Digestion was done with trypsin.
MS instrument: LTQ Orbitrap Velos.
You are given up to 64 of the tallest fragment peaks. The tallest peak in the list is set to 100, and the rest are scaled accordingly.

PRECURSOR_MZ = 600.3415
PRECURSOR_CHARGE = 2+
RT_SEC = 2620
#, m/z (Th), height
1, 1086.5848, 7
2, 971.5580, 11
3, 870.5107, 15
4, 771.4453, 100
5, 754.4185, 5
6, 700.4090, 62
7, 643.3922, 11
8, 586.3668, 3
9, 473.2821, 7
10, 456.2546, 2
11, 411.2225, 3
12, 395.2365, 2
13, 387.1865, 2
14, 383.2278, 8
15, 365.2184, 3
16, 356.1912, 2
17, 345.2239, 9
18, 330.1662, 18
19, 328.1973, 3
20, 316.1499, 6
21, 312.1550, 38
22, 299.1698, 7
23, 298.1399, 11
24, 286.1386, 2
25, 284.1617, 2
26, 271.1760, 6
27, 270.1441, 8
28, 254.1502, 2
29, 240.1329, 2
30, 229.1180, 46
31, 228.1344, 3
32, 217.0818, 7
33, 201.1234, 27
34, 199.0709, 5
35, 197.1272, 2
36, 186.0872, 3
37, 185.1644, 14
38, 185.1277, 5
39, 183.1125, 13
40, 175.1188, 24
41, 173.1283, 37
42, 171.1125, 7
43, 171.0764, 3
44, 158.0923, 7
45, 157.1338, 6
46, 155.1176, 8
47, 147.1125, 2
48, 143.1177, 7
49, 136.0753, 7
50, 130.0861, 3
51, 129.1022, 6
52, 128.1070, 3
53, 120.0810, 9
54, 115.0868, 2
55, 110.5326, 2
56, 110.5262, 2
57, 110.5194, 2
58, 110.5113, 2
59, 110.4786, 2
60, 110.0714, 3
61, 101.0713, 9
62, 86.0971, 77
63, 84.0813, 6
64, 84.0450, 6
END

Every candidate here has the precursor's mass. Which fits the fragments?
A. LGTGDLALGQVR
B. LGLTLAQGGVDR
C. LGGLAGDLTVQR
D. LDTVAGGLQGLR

D, namely LDTVAGGLQGLR. b and y ion matches: 4 for A, 3 for B, 4 for C and 12 for D.

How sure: confident, 99%
Ion assignments:
84.05 immonium Q-NH3
86.10 immonium L/I
101.07 immonium Q
143.12 internal VA-CO
158.09 y1-NH3
171.11 internal VA
175.12 y1
186.09 internal QG
199.07 internal DT-H2O
201.12 a2
217.08 internal DT
228.13 internal VAG
229.12 b2
271.18 y2-NH3
298.14 internal DTV-H2O
299.17 internal GLQ
312.16 b3-H2O
316.15 internal DTV
328.20 y3-NH3
330.17 b3
345.22 y3
356.19 internal GGLQ
387.19 internal DTVA
411.22 b4-H2O
456.25 y4-NH3
473.28 y4
586.37 y5
643.39 y6
700.41 y7
754.42 y8-NH3
771.45 y8
870.51 y9
971.56 y10
1086.58 y11